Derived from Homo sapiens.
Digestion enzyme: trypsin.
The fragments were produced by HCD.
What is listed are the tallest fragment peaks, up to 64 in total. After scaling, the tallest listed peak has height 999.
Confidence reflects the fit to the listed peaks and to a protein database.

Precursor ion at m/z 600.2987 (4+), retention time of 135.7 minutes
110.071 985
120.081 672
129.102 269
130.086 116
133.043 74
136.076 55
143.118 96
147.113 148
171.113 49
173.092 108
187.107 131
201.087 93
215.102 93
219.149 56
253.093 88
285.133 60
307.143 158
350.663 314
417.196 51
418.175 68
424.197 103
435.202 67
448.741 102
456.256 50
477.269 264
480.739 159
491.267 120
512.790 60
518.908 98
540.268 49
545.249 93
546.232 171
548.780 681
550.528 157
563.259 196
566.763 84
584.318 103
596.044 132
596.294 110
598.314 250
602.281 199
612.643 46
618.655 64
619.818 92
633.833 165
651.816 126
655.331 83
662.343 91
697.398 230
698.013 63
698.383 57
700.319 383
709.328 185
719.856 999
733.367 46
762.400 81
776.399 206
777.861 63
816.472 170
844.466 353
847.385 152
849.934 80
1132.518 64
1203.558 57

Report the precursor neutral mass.
By the relation M = (m/z − 1.00728) × 4, M is 2397.166 Da.

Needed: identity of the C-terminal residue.
K, lysine.

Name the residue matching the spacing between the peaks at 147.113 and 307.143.
Measured gap 160.030 versus residue mass 160.031: a match to cysteine (C) with carbamidomethylation.

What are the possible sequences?
AEVRLQFHDVAGDIFHQQC(cam)K (confidence 99%)

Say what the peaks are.
y(1) = 147.113, y(2) = 307.143, y(3) = 435.202, y(4) = 563.259, y(5) = 700.319, y(5)^2+ = 350.663, y(6) = 847.385, y(6)^2+ = 424.197, y(7)^2+ = 480.739, y(9) = 1132.518, y(9)^2+ = 566.763, y(10) = 1203.558, y(10)^2+ = 602.281, y(11)^2+ = 651.816, y(12)^2+ = 709.328, y(13)^2+ = 777.861, y(13)^3+ = 518.908, y(18)^3+ = 733.367, b(2) = 201.087, b(4) = 456.256, b(6) = 697.398, b(7) = 844.466, b(8)^2+ = 491.267, b(9)^2+ = 548.780, b(10)^2+ = 598.314, b(11)^2+ = 633.833, b(12)^2+ = 662.343, b(13)^2+ = 719.856, b(14)^2+ = 776.399, b(15)^2+ = 849.934, b(16)^3+ = 612.643, b(17)^3+ = 655.331, b(18)^3+ = 698.013, y(1)-H2O = 129.102, y(1)-NH3 = 130.086, y(3)-NH3 = 418.175, y(4)-H2O = 545.249, y(4)-NH3 = 546.232, b(9)-NH3^2+ = 540.268, a(2) = 173.092, a(7) = 816.472, precursor-NH3^4+ = 596.044, int. VA-CO = 143.118, int. VA = 171.113, int. DV-CO = 187.107, int. DV = 215.102, int. HD = 253.093, int. FH = 285.133, imm. H = 110.071, imm. F = 120.081, imm. C(cam) = 133.043, precursor-NH3^4+ isotope = 596.294

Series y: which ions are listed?
y1, y2, y3, y4, y5, y6, y7, y9, y10, y11, y12, y13 and y18.

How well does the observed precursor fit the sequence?
We calculate m/z 600.2985, so the error is +0.4 ppm.

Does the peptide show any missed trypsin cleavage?
Missed cleavage count: 1; located after R4.